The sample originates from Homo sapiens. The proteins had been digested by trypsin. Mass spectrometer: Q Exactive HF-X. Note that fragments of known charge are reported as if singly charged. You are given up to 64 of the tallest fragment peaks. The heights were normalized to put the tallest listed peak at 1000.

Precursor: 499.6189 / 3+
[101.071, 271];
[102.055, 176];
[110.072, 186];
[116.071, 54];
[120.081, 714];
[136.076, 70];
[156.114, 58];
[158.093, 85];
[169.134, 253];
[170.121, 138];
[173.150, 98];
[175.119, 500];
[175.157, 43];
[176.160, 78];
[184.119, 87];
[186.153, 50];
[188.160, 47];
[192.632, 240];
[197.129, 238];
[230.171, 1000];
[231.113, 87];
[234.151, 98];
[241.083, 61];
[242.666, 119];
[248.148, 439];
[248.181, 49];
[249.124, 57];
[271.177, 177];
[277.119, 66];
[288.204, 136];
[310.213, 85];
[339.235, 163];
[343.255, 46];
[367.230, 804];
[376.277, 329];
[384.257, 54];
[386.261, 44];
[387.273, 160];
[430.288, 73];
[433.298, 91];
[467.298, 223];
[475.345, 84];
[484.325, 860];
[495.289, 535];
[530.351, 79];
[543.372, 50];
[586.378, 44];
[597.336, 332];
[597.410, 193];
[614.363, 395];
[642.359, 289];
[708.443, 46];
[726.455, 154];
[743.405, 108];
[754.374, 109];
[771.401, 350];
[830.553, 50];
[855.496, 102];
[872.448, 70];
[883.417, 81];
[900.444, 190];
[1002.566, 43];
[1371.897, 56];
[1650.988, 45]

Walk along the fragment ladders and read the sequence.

Precursor at m/z 499.6189 and 3+, hence neutral mass 1495.835 Da.

Series: y; read from: C-terminus; start: water plus a proton (19.018):
y1 175.119: +156.101 = R
y2 288.204: +113.085 = L/I
y3 387.273: +99.069 = V
y4 484.325: +97.052 = P
y5 597.410: +113.085 = L/I
y6 726.455: +129.045 = E
y7 855.496: +129.041 = E
y8 1002.566: +147.070 = F
From the final y ion to the full peptide (MH+): 494.28 = a mass that would fit H + Q, after taking off the terminal +229.16

Beginning at a proton (1.007), read the b ions from the N-terminus:
b1 367.230: +366.223 = H with the terminal +229.16
b2 495.289: +128.059 = Q
b3 642.359: +147.070 = F
b4 771.401: +129.042 = E
b5 900.444: +129.043 = E

The spectrum is assigned to (+229.16)-HQFEELPVLR, calculated mass 1495.835 Da. The ladders do not distinguish L from I.

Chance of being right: 99%
Fragment ions: 101.071 (immonium Q), 102.055 (immonium E), 110.072 (immonium H), 120.081 (immonium F), 158.093 (y1-17), 169.134 (int. PV-28), 175.119 (y1), 184.119 (b1^2), 197.129 (int. PV), 230.171 (intact tag), 234.151 (y4-17^2), 242.666 (y4^2), 248.148 (b2^2), 249.124 (int. FE-28), 271.177 (y2-17), 277.119 (int. FE), 288.204 (y2), 310.213 (int. LPV), 339.235 (a1), 367.230 (b1), 387.273 (y3), 467.298 (a2), 484.325 (y4), 495.289 (b2), 597.410 (y5), 614.363 (a3), 642.359 (b3), 708.443 (y6-18), 726.455 (y6), 743.405 (a4), 754.374 (b4-17), 771.401 (b4), 855.496 (y7), 872.448 (a5), 883.417 (b5-17), 900.444 (b5), 1002.566 (y8)